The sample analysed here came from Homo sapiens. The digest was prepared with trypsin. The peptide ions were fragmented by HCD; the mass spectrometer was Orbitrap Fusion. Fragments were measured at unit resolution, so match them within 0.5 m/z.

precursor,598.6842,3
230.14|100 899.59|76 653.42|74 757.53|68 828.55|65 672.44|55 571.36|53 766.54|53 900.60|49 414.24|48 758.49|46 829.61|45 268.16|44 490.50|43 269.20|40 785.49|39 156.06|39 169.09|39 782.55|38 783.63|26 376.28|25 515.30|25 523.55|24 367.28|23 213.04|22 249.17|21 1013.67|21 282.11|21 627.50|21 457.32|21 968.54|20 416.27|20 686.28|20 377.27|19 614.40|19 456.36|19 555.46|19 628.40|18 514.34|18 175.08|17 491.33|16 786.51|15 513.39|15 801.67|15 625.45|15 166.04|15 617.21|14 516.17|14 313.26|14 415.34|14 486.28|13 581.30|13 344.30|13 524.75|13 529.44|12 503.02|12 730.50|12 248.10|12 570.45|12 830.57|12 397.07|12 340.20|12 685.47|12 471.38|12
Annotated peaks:
y1 +H 156.06
y2 +L 269.20
y3 +F 416.27
y4 +V 515.30
y5 +V 614.40
y6 +A 685.47
y7 +P 782.55
b2 +[TMT6plex]-LL 456.36
b3 +D 571.36
b5 +GE 757.53
b6 +A 828.55
b7 +A 899.59
b9(2+) +LP 555.46
b6 M+1 829.61
b7 M+1 900.60
Hits: {"[TMT6plex]-LLDGEAALPAVVFLH": "near certain"}
Formula: C82[13C]4H137N18[15N]O22
Intensity explained: 33%
Cleavages seen: 12 of 14
Taxon: Homo sapiens